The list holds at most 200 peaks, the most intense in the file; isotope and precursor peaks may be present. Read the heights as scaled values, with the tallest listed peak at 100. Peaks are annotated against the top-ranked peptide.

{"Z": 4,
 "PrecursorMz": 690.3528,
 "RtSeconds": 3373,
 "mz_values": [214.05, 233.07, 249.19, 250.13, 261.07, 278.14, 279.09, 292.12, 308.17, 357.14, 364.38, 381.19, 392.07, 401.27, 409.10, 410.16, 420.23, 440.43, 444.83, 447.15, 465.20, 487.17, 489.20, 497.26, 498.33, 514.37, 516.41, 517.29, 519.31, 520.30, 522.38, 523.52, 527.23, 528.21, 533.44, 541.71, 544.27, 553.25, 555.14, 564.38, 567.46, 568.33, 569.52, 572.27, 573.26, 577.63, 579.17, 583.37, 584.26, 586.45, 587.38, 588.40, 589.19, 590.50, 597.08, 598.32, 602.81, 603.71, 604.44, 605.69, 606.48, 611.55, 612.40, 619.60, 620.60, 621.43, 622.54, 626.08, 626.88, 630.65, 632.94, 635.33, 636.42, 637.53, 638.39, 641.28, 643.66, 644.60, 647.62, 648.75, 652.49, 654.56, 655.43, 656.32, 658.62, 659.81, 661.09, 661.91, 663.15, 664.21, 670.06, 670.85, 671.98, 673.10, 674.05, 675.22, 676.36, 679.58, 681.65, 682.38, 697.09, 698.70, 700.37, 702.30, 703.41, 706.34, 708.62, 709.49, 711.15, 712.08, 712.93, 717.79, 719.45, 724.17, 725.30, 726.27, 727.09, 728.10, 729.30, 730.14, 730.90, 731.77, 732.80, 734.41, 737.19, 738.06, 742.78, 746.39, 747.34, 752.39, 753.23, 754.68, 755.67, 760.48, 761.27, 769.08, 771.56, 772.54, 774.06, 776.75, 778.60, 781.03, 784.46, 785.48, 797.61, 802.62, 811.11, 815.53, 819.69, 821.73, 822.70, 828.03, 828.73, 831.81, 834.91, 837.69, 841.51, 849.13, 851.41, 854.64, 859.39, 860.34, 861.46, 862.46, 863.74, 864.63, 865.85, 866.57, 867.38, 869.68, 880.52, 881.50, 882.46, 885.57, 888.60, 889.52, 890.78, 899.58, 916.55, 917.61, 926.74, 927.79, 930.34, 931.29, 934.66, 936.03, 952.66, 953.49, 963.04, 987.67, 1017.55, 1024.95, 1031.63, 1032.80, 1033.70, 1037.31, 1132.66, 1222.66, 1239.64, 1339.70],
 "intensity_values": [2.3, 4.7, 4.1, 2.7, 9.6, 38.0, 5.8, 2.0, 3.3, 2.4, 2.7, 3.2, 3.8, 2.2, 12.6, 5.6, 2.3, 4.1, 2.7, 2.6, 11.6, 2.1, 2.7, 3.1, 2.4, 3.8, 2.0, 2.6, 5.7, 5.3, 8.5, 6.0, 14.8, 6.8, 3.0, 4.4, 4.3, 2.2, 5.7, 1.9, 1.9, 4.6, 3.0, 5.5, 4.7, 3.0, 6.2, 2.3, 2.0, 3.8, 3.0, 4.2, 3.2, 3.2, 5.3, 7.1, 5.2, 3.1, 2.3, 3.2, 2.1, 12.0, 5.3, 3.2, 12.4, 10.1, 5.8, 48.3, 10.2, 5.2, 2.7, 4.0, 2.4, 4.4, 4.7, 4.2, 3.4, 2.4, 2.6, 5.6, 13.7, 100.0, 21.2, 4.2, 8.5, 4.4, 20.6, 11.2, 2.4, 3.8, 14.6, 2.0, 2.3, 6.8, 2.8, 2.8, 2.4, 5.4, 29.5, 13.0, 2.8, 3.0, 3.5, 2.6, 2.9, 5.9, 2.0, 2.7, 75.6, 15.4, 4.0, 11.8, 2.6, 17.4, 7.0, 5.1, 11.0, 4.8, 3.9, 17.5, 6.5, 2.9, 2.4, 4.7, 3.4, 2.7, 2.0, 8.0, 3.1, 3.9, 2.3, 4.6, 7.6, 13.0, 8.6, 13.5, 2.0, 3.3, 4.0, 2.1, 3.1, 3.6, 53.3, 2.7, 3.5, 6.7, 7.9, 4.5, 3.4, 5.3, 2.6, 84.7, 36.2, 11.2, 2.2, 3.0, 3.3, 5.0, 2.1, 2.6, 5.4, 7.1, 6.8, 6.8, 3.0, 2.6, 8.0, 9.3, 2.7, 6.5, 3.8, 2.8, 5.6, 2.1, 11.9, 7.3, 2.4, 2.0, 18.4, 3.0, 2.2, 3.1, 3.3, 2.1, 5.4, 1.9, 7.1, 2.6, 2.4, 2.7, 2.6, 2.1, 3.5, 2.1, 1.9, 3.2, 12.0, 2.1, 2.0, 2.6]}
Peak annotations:
  888.60 y7
  626.08 y11(2+)
  654.56 y12(2+)
  711.15 y13(2+)
  760.48 y14(2+)
  730.14 y20(3+)
  784.46 y21(3+)
  828.03 y22(3+)
  278.14 b2
  409.10 b3
  572.27 b4
  700.37 b5
  1239.64 b10
  670.06 b11(2+)
  831.81 b15(2+)
  261.07 b2-17
  682.38 b5-18
  620.60 y17(3+) or b10(2+)
  889.52 y7 isotope
Best match: YNMYQSLHTTVLGPGAHPVEFQIR
Confidence: firm
Not ruled out: none close
Modifications: none | Formula: C125H188N34O35S | Theoretical neutral mass: 2757.3697 Da | Explained intensity: 37% | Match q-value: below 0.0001 | Precursor neutral mass: 2757.382 Da | Order not shown by the fragments: Y1-N2, S6-T10, P14-G15, A16-H17, P18-R24

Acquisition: Sampled organism(s): Cutibacterium granulosum DSM 20700. Protease for the digest: trypsin. For these measurements the instrument was Orbitrap Fusion Lumos and fragmentation was done by CID. Low-resolution MS/MS; allow 0.5 m/z on fragment masses.